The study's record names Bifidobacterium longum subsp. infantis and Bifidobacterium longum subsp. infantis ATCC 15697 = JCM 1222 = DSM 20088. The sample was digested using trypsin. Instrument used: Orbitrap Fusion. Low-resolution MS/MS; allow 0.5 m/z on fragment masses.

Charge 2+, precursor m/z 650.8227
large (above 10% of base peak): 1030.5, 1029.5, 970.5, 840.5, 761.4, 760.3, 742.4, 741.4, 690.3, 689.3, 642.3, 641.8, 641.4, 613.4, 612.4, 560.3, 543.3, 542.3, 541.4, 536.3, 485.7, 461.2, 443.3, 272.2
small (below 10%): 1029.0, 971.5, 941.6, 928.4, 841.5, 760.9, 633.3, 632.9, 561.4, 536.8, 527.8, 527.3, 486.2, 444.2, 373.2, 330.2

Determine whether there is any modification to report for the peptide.
Yes, it is modified: acetylation on the N-terminus.

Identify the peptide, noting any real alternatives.
#1 [Acetyl]-TDTTVEAPATPR: very strong, 99%

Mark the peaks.
272.2 y2 | 373.2 y3 | 541.4 y5 | 612.4 y6 | 741.4 y7 | 840.5 y8 | 941.6 y9 | 461.2 b4 | 560.3 b5 | 689.3 b6 | 760.3 b7 | 928.4 b9 | 1029.5 b10 | 443.3 b4-18 | 641.8 p-18^2+ | 561.4 b5 M+1 | 613.4 y6 M+1 | 690.3 b6 M+1 | 742.4 y7 M+1 | 841.5 y8 M+1 | 1030.5 b10 M+1

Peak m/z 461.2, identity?
It is b4 at m/z 461.2: the first 4 residues (TDTT), charge 1+.

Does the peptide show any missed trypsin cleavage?
None were missed.

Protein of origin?
Large ribosomal subunit protein uL5 (rplE, B7GNC8, Bifidobacterium longum), residues 2 to 13.